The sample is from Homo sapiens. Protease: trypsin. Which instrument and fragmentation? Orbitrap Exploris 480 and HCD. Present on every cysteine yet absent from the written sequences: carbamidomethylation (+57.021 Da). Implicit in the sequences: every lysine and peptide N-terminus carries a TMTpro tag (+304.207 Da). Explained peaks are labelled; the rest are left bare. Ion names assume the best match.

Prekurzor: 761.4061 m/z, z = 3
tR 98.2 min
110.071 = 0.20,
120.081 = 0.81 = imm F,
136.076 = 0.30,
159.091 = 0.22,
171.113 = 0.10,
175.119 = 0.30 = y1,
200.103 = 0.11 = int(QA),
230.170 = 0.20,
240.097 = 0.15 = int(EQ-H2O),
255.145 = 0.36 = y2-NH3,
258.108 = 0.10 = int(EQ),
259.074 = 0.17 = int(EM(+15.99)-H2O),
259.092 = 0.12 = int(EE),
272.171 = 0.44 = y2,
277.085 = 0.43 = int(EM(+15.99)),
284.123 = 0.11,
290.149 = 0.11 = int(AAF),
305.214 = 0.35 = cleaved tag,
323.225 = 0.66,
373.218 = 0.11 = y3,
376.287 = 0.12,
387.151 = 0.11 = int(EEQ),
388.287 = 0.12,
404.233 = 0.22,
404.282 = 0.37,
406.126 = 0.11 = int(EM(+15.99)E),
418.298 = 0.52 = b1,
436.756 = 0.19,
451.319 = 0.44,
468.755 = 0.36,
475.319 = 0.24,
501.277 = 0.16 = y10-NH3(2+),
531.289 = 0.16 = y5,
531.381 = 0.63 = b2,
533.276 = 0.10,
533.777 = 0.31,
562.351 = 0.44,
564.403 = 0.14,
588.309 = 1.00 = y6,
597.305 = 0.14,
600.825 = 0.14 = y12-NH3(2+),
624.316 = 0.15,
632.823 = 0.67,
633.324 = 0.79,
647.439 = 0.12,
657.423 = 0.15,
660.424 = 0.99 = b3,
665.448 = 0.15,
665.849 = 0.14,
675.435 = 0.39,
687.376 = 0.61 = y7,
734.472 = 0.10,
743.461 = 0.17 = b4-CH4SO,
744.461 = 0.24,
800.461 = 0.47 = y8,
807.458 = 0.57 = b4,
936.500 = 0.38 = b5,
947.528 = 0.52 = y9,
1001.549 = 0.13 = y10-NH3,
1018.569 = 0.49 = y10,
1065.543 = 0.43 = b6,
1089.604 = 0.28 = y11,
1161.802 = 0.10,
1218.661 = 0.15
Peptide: LLEM(+15.99)EEQAAFLVGSATPR
Confidence: 0.99
Calculated monoisotopic mass: 2281.1949 Da | Share of listed intensity explained: 58% | Precursor neutral mass: 2281.196 Da | Order taken from the database: S14-A15